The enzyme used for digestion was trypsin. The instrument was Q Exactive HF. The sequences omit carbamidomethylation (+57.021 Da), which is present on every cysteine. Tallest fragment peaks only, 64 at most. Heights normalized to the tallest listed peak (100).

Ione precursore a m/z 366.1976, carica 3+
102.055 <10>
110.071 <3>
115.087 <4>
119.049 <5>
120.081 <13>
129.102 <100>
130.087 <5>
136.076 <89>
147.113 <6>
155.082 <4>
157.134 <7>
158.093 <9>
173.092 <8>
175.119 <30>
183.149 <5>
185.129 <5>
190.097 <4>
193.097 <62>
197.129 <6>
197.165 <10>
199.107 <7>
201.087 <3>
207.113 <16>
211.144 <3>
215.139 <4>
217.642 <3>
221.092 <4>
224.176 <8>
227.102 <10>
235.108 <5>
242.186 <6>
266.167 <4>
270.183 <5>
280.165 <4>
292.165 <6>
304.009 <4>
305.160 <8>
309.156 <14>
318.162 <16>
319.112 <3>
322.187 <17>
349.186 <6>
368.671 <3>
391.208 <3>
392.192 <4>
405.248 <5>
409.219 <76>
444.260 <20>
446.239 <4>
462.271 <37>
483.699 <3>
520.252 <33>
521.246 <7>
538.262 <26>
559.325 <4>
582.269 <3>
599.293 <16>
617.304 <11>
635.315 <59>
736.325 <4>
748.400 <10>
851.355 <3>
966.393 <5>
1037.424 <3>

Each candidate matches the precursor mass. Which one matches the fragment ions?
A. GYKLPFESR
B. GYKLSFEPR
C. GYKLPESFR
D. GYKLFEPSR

It's C: GYKLPESFR. Matching b and y ions: 10 for A, 7 for B, 12 for C and 7 for D.

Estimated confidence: 99%
Annotation: 102.055 [imm E], 120.081 [imm F], 136.076 [imm Y], 158.093 [y1-NH3], 175.119 [y1], 183.149 [internal LP-CO], 193.097 [a2], 199.107 [internal PE-CO], 207.113 [internal SF-CO], 211.144 [internal LP], 221.092 [b2], 227.102 [internal PE], 235.108 [internal SF], 242.186 [internal KL], 280.165 [b5^2], 292.165 [internal YK], 305.160 [y2-NH3], 309.156 [y5-H2O^2], 318.162 [y5^2], 322.187 [y2], 349.186 [b3], 391.208 [y3-H2O], 392.192 [y3-NH3], 405.248 [internal YKL], 409.219 [y3], 444.260 [b4-H2O], 462.271 [b4], 520.252 [y4-H2O], 538.262 [y4], 559.325 [b5], 617.304 [y5-H2O], 635.315 [y5], 748.400 [y6]